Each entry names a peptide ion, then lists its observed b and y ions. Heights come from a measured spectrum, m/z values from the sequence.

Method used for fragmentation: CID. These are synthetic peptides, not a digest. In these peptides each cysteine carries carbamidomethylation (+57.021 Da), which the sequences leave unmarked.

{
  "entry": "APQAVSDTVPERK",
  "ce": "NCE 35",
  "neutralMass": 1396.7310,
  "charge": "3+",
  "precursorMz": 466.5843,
  "peak_mz": [147.1128,152.1106,169.0972,265.1583,297.1557,303.2139,314.6925,365.2163,368.1928,422.7298,432.2565,515.7800,529.3093,551.2986,554.2933,615.3279,626.3200,628.3777,663.8542,669.3203,729.4254,770.3679,844.4523,869.4363,931.4843,1030.5527,1095.5317],
  "height": [1,1,8,37,4,5,2,23,8,2,3,27,90,53,1,100,1,2,10,10,2,23,1,5,1,1,1],
  "assignment": ["y1","y2^2","b2","y4^2","b3","y2","y5^2","y6^2","b4","y7^2","y3","y9^2","y4","y10^2","b6","y11^2","b12^2","y5","y12^2","b7","y6","b8","y7","b9","y8","y9","b11"]
}

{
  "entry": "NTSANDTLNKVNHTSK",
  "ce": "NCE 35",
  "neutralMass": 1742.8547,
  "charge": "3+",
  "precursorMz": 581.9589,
  "peak_mz": [168.0999,216.0979,234.1448,303.1299,335.1925,343.1850,374.1670,407.2325,464.2540,472.2514,520.7960,530.2569,571.3198,586.2944,603.2369,628.8333,636.8126,685.8548,704.2845,705.3420,721.3734,764.8893,799.3819,815.4132,817.3687,927.5007,931.4116,1141.6324,1256.6593],
  "height": [1,6,1,1,1,1,1,1,1,1,1,1,11,1,1,2,1,7,1,1,21,100,1,4,1,1,1,1,1],
  "assignment": ["y3^2","b2","y2","b3","y3","y6^2","b4","y7^2","y8^2","y4","y9^2","b10^2","y10^2","y5","b6","y11^2","b12^2","y12^2","b7","b13^2","y13^2","y14^2","b15^2","y15^2","b8","y8","b9","y10","y11"]
}

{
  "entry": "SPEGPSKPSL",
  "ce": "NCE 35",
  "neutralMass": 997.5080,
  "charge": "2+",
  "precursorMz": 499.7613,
  "peak_mz": [185.0921,219.1339,266.1605,314.1347,314.6869,316.1867,342.1716,343.1976,371.1561,390.6980,407.7189,434.2140,444.2816,456.2453,468.2089,531.3137,555.2409,628.3665,683.3359,685.3879,780.3887,814.4305,867.4207,911.4833],
  "height": [31,6,2,32,16,59,7,2,100,4,8,61,32,62,12,6,5,58,61,77,4,24,7,1],
  "assignment": ["b2","y2","y5^2","b3","y6^2","y3","b7^2","y7^2","b4","b8^2","y8^2","b9^2","y4","y9^2","b5","y5","b6","y6","b7","y7","b8","y8","b9","y9"]
}